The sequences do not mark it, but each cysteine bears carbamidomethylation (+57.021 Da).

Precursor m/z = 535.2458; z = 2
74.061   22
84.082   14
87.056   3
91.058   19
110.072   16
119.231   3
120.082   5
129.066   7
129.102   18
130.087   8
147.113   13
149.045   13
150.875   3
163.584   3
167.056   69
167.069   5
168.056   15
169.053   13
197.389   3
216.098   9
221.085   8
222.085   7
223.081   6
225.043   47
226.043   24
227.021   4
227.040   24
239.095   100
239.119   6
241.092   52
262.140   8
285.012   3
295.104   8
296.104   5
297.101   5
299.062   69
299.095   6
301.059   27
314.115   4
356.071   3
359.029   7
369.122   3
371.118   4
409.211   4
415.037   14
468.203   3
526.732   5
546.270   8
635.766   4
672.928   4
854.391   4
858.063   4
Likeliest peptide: TNGNHHFDK (90%)
PTMs: none
Calculated monoisotopic mass: 1068.4737 Da
Precursor mass error: +3.1 ppm
Share of listed intensity explained: 18%
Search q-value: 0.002
Neutral mass: 1068.477 Da
Identified fragments: a1+ 74.061 | y1-H2O+ 129.102 | immonium H 110.072 | immonium K-NH3 84.082 | y1+ 147.113 | b2+ 216.098 | y2+ 262.140 | y4+ 546.270 | y1-NH3+ 130.087 | prec-NH3++ 526.732 | immonium F 120.082 | y7+ 854.391 | y3+ 409.211 | immonium N 87.056

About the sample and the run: Proteolysis was carried out with trypsin. These are HCD spectra.